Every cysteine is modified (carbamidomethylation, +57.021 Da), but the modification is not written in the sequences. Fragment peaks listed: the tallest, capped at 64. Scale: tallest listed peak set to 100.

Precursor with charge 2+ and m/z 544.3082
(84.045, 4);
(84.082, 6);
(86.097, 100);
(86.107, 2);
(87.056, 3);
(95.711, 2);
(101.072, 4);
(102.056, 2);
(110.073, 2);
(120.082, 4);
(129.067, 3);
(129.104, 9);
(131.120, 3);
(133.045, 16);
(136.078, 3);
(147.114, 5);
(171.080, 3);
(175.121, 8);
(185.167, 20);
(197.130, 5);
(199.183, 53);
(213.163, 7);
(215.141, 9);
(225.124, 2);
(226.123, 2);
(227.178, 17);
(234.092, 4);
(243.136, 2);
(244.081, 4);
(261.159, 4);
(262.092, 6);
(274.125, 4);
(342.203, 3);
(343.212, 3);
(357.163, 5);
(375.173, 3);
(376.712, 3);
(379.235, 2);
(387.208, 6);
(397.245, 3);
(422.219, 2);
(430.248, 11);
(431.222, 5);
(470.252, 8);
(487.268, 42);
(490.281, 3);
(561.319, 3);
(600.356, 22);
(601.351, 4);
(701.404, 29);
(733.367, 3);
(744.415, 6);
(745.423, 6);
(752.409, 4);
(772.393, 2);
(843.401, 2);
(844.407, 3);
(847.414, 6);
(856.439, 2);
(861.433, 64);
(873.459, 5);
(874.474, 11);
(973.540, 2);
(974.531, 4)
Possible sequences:
1. IICTIGPASR | 99%
PTMs: only the fixed ones
Chemical formula: C46H82N14O14S
Calculated monoisotopic mass: 1086.5856 Da
Share of listed intensity explained: 71%
Backbone bonds with an ion: 7 of 9
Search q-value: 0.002
Observed mass: 1086.602 Da
Termini: one end was not made by the enzyme
Stretches of unproven order: P7-S9
Assigned peaks:
(84.045, 4) ?;
(84.082, 6) ?;
(86.097, 100) L/I immonium;
(86.107, 2) ?;
(87.056, 3) ?;
(95.711, 2) ?;
(101.072, 4) ?;
(102.056, 2) ?;
(110.073, 2) ?;
(120.082, 4) ?;
(129.067, 3) ?;
(129.104, 9) ?;
(131.120, 3) ?;
(133.045, 16) C(cam) immonium;
(136.078, 3) ?;
(147.114, 5) ?;
(171.080, 3) ?;
(175.121, 8) y1;
(185.167, 20) ?;
(197.130, 5) internal TI-H2O;
(199.183, 53) a2;
(213.163, 7) ?;
(215.141, 9) internal TI;
(225.124, 2) ?;
(226.123, 2) internal GPA;
(227.178, 17) b2;
(234.092, 4) ?;
(243.136, 2) ?;
(244.081, 4) ?;
(261.159, 4) ?;
(262.092, 6) ?;
(274.125, 4) internal IC;
(342.203, 3) y7-H2O^2+;
(343.212, 3) ?;
(357.163, 5) internal ICT-H2O;
(375.173, 3) internal ICT;
(376.712, 3) ?;
(379.235, 2) ?;
(387.208, 6) b3;
(397.245, 3) ?;
(422.219, 2) y8-H2O^2+;
(430.248, 11) y4;
(431.222, 5) y8^2+;
(470.252, 8) b4-H2O;
(487.268, 42) y5;
(490.281, 3) ?;
(561.319, 3) ?;
(600.356, 22) y6;
(601.351, 4) b5;
(701.404, 29) y7;
(733.367, 3) ?;
(744.415, 6) ?;
(745.423, 6) ?;
(752.409, 4) ?;
(772.393, 2) ?;
(843.401, 2) ?;
(844.407, 3) y8-NH3;
(847.414, 6) ?;
(856.439, 2) ?;
(861.433, 64) y8;
(873.459, 5) ?;
(874.474, 11) ?;
(973.540, 2) ?;
(974.531, 4) y9

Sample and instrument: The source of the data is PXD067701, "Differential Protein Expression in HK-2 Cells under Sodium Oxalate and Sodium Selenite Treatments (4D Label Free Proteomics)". The sample originates from Homo sapiens. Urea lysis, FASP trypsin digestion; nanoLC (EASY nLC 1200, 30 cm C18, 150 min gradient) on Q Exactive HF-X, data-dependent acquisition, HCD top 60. Conditions of this sample: strain: HK-2; material: cells; treatment: sodium oxalate. Digestion: trypsin. The spectra were recorded with HCD fragmentation.